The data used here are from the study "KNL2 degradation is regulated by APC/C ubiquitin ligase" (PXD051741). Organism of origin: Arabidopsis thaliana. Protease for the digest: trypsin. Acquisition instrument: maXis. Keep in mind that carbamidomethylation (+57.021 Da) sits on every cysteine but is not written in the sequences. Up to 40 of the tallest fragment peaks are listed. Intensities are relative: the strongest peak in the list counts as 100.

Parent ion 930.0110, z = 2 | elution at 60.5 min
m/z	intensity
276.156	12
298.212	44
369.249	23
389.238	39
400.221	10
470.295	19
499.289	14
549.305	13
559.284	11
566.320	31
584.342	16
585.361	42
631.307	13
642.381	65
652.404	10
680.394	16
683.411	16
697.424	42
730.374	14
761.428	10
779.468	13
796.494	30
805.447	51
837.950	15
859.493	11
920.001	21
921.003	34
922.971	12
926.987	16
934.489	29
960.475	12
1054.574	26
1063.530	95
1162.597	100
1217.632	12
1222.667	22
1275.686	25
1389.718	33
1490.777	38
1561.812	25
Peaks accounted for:
1162.60 y10
1063.53 y9
642.38 y6
805.45 y7
298.21 b3
585.36 y5
697.42 b7
389.24 y3
1490.78 y13
921.00 precursor-H2O++
1389.72 y12
566.32 b6-H2O
796.49 b8
934.49 y8
1054.57 b10
1561.81 y14
1275.69 y11
369.25 b4
470.30 b5
680.39 b7-NH3
584.34 b6
837.95 y15++
779.47 b8-NH3
276.16 y2
1217.63 b11
400.22 int LATN
Best candidate: AILATNLVEEYGPVLEK (0.99)
Modified residues: none
Molecular formula: C85H139N19O27
Calculated mass: 1858.0088 Da
Mass error: -0.7 ppm
Matched intensity: 82%
Bond coverage: 13 of 16
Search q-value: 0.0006
Observed mass: 1858.007 Da
Termini: one end was not made by the enzyme